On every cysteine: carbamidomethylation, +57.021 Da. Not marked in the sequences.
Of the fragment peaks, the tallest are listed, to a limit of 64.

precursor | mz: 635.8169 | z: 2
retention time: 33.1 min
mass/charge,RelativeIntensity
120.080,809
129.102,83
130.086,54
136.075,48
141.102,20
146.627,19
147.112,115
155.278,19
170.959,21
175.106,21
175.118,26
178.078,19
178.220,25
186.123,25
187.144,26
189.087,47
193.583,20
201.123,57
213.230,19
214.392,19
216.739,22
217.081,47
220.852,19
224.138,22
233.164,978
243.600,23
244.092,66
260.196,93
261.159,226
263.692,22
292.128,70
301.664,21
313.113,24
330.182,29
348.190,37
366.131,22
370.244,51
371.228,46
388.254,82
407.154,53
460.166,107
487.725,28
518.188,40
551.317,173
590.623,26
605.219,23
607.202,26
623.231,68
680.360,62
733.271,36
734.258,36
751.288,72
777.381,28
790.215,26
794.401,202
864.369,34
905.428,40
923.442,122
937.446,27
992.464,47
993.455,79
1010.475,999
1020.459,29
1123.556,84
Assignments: 147.112 (y1 +K), 260.196 (y2 +I), 388.254 (y3 +Q), 551.317 (y4 +Y), 680.360 (y5 +E), 794.401 (y6 +N), 923.442 (y7 +E), 1010.475 (y8 +S), 1123.556 (y9 +L), 261.159 (b2 +FL), 348.190 (b3 +S), 129.102 (y1-18), 130.086 (y1-17), 370.244 (y3-18), 371.228 (y3-17), 777.381 (y6-17), 905.428 (y7-18), 992.464 (y8-18), 993.455 (y8-17), 330.182 (b3-18), 233.164 (a2), 189.087 (int. SE-28), 201.123 (int. LS), 217.081 (int. SE), 244.092 (int. EN), 292.128 (int. YQ), 407.154 (int. NEY), 460.166 (int. SENE), 120.080 (F immonium), 136.075 (Y immonium)
First choice: FLSENEYQIK - very strong
Mods: none
Chemical formula: C58H87N13O19
Monoisotopic mass: 1269.6241 Da
Bonds covered: 9 of 9
From protein: non-specific protein-tyrosine kinase (wzc, A5FN22)
Protein's organism: Flavobacterium johnsoniae
Residues whose order the peaks leave open: none

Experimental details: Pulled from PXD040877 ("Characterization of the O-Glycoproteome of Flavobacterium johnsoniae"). Sampled organism(s): Flavobacterium johnsoniae UW101. Proteolytic enzyme: trypsin. Instrument of acquisition: Orbitrap Fusion Lumos.